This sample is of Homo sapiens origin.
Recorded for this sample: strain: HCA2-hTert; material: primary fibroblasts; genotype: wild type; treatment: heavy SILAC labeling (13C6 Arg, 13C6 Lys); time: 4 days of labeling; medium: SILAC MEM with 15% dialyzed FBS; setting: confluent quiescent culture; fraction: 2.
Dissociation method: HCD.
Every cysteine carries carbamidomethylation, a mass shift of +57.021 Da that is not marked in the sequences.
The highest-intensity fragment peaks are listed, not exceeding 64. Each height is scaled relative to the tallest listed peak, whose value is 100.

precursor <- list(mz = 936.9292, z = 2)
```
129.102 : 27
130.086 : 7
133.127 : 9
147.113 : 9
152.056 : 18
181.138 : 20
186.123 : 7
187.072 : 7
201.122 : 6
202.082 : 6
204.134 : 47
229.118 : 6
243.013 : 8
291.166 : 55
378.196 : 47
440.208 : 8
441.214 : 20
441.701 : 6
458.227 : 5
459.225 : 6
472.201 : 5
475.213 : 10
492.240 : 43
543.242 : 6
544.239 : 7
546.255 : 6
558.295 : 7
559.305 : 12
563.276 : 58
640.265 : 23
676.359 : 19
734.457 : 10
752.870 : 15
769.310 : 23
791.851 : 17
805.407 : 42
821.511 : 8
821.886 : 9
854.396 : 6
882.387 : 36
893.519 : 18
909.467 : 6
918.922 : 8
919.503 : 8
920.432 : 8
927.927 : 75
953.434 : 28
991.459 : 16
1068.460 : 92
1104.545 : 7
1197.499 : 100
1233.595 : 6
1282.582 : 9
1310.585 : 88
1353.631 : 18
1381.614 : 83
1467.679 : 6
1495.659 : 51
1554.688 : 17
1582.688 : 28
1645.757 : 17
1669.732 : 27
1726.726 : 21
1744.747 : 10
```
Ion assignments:
- 147.113: y(1) +K
- 204.134: y(2) +G
- 291.166: y(3) +S
- 378.196: y(4) +S
- 492.240: y(5) +N
- 563.276: y(6) +A
- 676.359: y(7) +I
- 805.407: y(8) +E
- 920.432: y(9) +D
- 991.459: y(10) +A
- 1104.545: y(11) +L
- 1233.595: y(12) +E
- 752.870: y(14)^2 +RD
- 640.265: b(5)
- 769.310: b(6) +E
- 882.387: b(7) +L
- 953.434: b(8) +A
- 1068.460: b(9) +D
- 1197.499: b(10) +E
- 1310.585: b(11) +I
- 1381.614: b(12) +A
- 1495.659: b(13) +N
- 1582.688: b(14) +S
- 791.851: b(14)^2
- 1669.732: b(15) +S
- 1726.726: b(16) +G
- 129.102: y(1)-H2O
- 130.086: y(1)-NH3
- 186.123: y(2)-H2O
- 475.213: y(5)-NH3
- 546.255: y(6)-NH3
- 854.396: a(7)
- 1282.582: a(11)
- 1353.631: a(12)
- 927.927: precursor-H2O^2
- 187.072: int(AD)
- 202.082: int(NS)
Hits:
- (-17.03)-QQERDELADEIANSSGK (prob. 99%)
Modifications: cyclisation to pyroglutamate on the N-terminus; Elemental formula: C75H121N23O33; Calculated mass: 1871.8497 Da; Matched intensity: 81%; Bond coverage: 13 of 16; Order taken from the database: Q1-E3, R4-D5